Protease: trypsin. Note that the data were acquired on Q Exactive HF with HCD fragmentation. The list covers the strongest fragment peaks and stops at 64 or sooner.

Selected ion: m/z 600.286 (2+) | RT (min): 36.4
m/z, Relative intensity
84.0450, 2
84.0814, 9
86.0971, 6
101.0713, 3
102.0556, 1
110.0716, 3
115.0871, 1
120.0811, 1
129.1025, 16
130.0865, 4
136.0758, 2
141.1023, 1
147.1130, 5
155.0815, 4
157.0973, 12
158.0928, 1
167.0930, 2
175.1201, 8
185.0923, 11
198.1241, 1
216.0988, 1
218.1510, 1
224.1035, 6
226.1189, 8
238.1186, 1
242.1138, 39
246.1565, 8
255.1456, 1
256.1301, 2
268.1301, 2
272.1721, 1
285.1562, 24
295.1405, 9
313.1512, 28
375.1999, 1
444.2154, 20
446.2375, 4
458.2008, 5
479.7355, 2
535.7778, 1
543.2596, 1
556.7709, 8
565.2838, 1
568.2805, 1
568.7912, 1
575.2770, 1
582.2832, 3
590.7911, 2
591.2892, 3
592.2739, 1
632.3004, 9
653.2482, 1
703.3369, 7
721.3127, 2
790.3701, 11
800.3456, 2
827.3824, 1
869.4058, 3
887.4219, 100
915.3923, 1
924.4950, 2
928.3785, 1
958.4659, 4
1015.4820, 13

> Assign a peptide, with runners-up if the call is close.
- SPGAPSAGEAEAR [99%]

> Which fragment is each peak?
175.1201 y1 +R, 246.1565 y2 +A, 375.1999 y3 +E, 446.2375 y4 +A, 575.2770 y5 +E, 632.3004 y6 +G, 703.3369 y7 +A, 790.3701 y8 +S, 887.4219 y9 +P, 444.2154 y9²⁺, 958.4659 y10 +A, 479.7355 y10²⁺, 1015.4820 y11 +G, 556.7709 y12²⁺ +P, 185.0923 b2 +SP, 242.1138 b3 +G, 313.1512 b4 +A, 158.0928 y1-NH3, 869.4058 y9-H2O, 224.1035 b3-H2O, 295.1405 b4-H2O, 157.0973 a2, 285.1562 a4, 155.0815 PG internal, 216.0988 SAG internal, 226.1189 PGA internal, 238.1186 APS-H2O internal, 256.1301 APS internal, 84.0450 imm. E-H2O, 102.0556 imm. E